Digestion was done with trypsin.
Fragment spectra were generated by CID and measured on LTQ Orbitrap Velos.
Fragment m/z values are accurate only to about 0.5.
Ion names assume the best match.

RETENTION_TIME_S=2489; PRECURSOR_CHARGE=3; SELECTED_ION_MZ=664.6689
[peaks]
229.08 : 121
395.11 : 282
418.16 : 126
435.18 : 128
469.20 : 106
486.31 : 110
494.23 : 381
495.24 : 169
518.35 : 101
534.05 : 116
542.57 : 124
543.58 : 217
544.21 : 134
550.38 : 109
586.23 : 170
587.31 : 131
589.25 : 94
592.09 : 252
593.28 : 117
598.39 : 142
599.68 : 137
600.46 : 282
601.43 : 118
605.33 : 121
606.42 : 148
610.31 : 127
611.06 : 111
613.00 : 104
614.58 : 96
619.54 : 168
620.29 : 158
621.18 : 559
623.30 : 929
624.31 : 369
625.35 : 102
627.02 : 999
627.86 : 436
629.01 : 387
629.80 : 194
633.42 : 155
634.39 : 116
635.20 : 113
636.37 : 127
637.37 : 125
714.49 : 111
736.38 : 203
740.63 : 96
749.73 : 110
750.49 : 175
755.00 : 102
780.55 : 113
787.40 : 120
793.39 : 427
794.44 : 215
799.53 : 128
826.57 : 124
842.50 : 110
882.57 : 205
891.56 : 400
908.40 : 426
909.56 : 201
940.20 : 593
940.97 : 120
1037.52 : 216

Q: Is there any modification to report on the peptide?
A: The answer is no.

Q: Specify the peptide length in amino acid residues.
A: Number of residues: 18.

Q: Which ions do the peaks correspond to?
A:
395.11 y3+
494.23 y4+
623.30 y5+
736.38 y6+
793.39 y7+
908.40 y8+
1037.52 y9+
619.54 y11++
891.56 y16++
940.20 y17++
627.02 y17+++
600.46 b11++
799.53 b15++
605.33 y5-H2O+
495.24 y4+ isotope
624.31 y5+ isotope
794.44 y7+ isotope

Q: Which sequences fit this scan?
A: IPEDKTATVEDGIEVGYR - 0.99

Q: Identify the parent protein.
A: Phospholipid-transporting ATPase DRS2 (DRS2, P39524), residues 586 to 603.

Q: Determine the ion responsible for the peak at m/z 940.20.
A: mz=940.20; ion=y17++; description=the last 17 residues (PEDKTATVEDGIEVGYR), charge 2+